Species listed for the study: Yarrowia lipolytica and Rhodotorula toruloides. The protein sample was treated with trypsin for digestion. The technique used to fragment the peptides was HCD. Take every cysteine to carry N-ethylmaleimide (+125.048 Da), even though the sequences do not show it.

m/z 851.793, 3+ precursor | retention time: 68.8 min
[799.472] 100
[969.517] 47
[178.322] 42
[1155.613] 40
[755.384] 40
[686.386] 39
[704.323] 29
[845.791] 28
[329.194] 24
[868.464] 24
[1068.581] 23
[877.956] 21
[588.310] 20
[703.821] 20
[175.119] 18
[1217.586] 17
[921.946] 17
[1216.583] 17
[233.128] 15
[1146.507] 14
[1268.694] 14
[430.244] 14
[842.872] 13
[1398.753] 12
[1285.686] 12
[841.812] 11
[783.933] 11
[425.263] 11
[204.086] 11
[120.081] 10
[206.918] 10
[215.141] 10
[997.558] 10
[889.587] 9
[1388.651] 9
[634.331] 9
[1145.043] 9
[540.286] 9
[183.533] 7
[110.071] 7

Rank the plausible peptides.
* RDTSLILPTNSSLSVTLSQDHLR	99%

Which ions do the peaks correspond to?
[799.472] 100 [b7]
[969.517] 47 [y8]
[178.322] 42 [unassigned]
[1155.613] 40 [y10]
[755.384] 40 [y6]
[686.386] 39 [b6]
[704.323] 29 [unassigned]
[845.791] 28 [p-H2O³⁺]
[329.194] 24 [unassigned]
[868.464] 24 [y7]
[1068.581] 23 [y9]
[877.956] 21 [y16²⁺]
[588.310] 20 [unassigned]
[703.821] 20 [unassigned]
[175.119] 18 [y1]
[1217.586] 17 [unassigned]
[921.946] 17 [unassigned]
[1216.583] 17 [unassigned]
[233.128] 15 [unassigned]
[1146.507] 14 [unassigned]
[1268.694] 14 [y11]
[430.244] 14 [unassigned]
[842.872] 13 [unassigned]
[1398.753] 12 [b13]
[1285.686] 12 [b12]
[841.812] 11 [unassigned]
[783.933] 11 [b15-H2O²⁺]
[425.263] 11 [y3]
[204.086] 11 [unassigned]
[120.081] 10 [unassigned]
[206.918] 10 [unassigned]
[215.141] 10 [int TL]
[997.558] 10 [b9]
[889.587] 9 [unassigned]
[1388.651] 9 [unassigned]
[634.331] 9 [b12-H2O²⁺]
[1145.043] 9 [unassigned]
[540.286] 9 [y4]
[183.533] 7 [unassigned]
[110.071] 7 [H immonium]